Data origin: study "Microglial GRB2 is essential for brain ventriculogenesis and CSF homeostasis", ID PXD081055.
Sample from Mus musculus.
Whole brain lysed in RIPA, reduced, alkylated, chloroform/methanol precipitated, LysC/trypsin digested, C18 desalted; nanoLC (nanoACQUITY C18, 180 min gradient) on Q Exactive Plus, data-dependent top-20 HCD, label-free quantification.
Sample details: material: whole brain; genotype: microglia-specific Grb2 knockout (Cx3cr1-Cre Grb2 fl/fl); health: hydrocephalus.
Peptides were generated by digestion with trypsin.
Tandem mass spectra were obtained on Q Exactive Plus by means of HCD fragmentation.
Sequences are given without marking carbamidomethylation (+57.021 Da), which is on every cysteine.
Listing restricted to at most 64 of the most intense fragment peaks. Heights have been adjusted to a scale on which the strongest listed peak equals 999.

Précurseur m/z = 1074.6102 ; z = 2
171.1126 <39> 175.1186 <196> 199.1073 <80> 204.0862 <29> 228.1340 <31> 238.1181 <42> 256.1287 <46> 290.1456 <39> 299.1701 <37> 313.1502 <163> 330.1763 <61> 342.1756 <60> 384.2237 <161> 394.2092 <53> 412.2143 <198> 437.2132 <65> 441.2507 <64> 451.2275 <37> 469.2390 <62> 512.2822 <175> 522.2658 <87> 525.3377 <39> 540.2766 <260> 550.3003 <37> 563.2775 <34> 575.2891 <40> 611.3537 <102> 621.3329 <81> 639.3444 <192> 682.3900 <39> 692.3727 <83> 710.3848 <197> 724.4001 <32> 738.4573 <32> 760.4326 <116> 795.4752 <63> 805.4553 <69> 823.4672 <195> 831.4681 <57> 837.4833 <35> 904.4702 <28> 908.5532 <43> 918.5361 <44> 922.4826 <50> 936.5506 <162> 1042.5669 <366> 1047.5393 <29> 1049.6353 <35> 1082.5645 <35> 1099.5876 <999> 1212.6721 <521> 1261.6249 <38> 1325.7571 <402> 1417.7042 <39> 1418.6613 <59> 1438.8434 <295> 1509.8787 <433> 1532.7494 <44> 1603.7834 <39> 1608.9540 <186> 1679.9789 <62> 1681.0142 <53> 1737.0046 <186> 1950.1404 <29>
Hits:
1. PTGGVGAVALLIGPNAPLIFDR [99%]
Calculated mass: 2147.2103 Da; Precursor mass error: -2.1 ppm; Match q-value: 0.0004; Protein: Hydroxymethylglutaryl-CoA synthase, cytoplasmic (Hmgcs1, Q8JZK9); Residues: 170-191; Taxon: Mus musculus; Observed mass: 2147.206 Da
Labelled peaks: 175.12: y1 | 290.15: y2 | 437.21: y3 | 550.30: y4 | 760.43: y6 | 831.47: y7 | 1042.57: y9 | 1099.59: y10 | 1212.67: y11 | 1325.76: y12 | 1438.84: y13 | 1509.88: y14 | 1608.95: y15 | 1679.98: y16 | 1737.00: y17 | 918.54: y18++ | 199.11: b2 | 256.13: b3 | 313.15: b4 | 412.21: b5 | 469.24: b6 | 540.28: b7 | 639.34: b8 | 710.38: b9 | 823.47: b10 | 936.55: b11 | 1049.64: b12 | 1082.56: y10-NH3 | 238.12: b3-H2O | 394.21: b5-H2O | 451.23: b6-H2O | 522.27: b7-H2O | 621.33: b8-H2O | 692.37: b9-H2O | 805.46: b10-H2O | 171.11: a2 | 228.13: a3 | 384.22: a5 | 512.28: a7 | 611.35: a8 | 682.39: a9 | 795.48: a10 | 908.55: a11 | 299.17: internal GAVA